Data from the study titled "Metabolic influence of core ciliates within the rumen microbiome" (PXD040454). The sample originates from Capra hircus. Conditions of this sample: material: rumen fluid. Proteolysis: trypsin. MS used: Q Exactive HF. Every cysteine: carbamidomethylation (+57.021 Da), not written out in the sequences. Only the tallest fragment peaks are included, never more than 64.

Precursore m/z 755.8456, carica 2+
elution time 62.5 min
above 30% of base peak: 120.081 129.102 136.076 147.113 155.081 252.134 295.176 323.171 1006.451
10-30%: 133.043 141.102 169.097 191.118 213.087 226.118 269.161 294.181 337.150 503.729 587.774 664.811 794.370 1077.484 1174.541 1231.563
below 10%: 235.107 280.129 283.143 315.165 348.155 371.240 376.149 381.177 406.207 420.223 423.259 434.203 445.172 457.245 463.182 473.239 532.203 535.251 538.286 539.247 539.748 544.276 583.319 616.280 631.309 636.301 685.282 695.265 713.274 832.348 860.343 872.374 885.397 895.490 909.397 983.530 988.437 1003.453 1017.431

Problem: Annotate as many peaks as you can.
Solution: 147.113: y1 +K, 294.181: y2 +F, 457.245: y3 +Y, 544.276: y4 +S, 631.309: y5 +S, 794.370: y6 +Y, 909.397: y7 +D, 1006.451: y8 +P, 503.729: y8(2+), 1077.484: y9 +A, 539.247: y9(2+), 1174.541: y10 +P, 587.774: y10(2+), 1231.563: y11 +G, 616.280: y11(2+), 664.811: y12(2+) +P, 280.129: b3 +[Gln->pyro-Glu]-QAP, 337.150: b4 +G, 434.203: b5 +P, 129.102: y1-H2O, 988.437: y8-H2O, 155.081: a2, 252.134: a3, 406.207: a5, 141.102: AP-CO internal, 169.097: AP internal, 213.087: PD internal, 226.118: APG internal, 323.171: APGP internal, 376.149: PDY internal, 381.177: PAPD internal, 420.223: PGPAP internal, 463.182: PDYS internal, 535.251: PGPAPD internal, 713.274: PDYSSY internal, 120.081: immonium F, 136.076: immonium Y

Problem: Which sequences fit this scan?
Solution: [Gln->pyro-Glu]-QAPGPAPDYSSYFK (prob. 0.99)

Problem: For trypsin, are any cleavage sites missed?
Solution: No missed cleavages.